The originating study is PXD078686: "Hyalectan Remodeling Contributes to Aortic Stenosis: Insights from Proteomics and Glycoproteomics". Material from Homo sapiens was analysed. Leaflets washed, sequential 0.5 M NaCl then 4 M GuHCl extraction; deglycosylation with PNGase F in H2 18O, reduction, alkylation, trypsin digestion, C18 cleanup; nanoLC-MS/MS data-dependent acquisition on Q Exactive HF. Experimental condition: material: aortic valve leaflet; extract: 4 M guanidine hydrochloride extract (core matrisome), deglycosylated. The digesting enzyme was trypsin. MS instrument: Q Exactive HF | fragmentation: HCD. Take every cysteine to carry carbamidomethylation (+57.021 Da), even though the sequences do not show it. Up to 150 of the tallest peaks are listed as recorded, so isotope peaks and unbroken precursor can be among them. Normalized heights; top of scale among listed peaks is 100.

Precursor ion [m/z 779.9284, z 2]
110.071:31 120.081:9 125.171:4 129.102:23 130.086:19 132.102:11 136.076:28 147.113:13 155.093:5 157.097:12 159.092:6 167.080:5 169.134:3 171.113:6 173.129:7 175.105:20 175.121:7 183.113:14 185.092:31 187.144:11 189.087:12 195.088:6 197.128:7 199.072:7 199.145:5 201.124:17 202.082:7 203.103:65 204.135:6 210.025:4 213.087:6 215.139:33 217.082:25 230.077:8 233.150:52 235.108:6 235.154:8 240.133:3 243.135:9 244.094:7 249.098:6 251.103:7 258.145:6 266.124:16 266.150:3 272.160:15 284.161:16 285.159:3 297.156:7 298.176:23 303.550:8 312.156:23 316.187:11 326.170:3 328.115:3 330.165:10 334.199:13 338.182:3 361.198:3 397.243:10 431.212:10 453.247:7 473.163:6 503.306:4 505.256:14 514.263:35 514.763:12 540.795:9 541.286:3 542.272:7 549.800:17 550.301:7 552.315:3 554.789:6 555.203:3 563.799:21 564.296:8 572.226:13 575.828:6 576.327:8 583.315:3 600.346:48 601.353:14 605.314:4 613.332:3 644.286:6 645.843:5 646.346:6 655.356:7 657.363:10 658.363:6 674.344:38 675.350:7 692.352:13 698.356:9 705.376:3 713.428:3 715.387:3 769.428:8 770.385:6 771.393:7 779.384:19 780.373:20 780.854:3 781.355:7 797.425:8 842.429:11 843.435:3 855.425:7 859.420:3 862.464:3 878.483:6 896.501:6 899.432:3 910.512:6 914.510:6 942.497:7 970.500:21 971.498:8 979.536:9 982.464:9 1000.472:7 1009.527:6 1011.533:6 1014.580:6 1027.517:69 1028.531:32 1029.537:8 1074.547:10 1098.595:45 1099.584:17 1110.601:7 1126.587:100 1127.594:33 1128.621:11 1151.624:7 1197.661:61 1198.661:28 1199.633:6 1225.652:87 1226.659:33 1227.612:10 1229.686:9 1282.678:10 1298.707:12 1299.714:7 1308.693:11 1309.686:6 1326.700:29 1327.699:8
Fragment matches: y1 at 132.10; y2 at 233.15; y3 at 334.20; y12 at 1229.69; b2 at 217.08; b3 at 330.17; b4 at 431.21; b6 at 674.34; b7 at 771.39; b8 at 842.43; b9 at 970.50; b10 at 1027.52; b10 2+ at 514.26; b11 at 1126.59; b11 2+ at 563.80; b12 at 1225.65; b12 2+ at 613.33; b13 at 1326.70; y2-H2O at 215.14; y3-H2O at 316.19; b2-H2O at 199.07; b3-H2O at 312.16; b10-H2O 2+ at 505.26; b11-H2O 2+ at 554.79; b13-H2O at 1308.69; b14-H2O 2+ at 705.38; a2 at 189.09; a9 at 942.50; a11 at 1098.60; a12 at 1197.66; a13 at 1298.71; int(GV-CO) at 129.10; int(GV) at 157.10; int(VT-CO) at 173.13; int(VT-H2O) at 183.11; int(TT-H2O) at 185.09; int(VV) at 199.15; int(VT) at 201.12; int(TT) at 203.10; int(PAQ) at 297.16; int(PAQGV) at 453.25; int(PAQGVV) at 552.32; b10 2+ 13C at 514.76; b11 2+ 13C at 564.30; b6 13C at 675.35; b8 13C at 843.44; b9 13C at 971.50; b11 13C at 1127.59; a12 13C at 1198.66; b12 13C at 1226.66; a13 13C at 1299.71; b13-H2O 13C at 1309.69; b13 13C at 1327.70
Candidate peptides:
* DTLTSRPAQGVVTTL (0.99)
Elemental formula: C66H115N19O24
Cleavages seen: 12 of 14
Termini: one end was not made by the enzyme
Residues the ladder does not order: D1-T2, S5-R6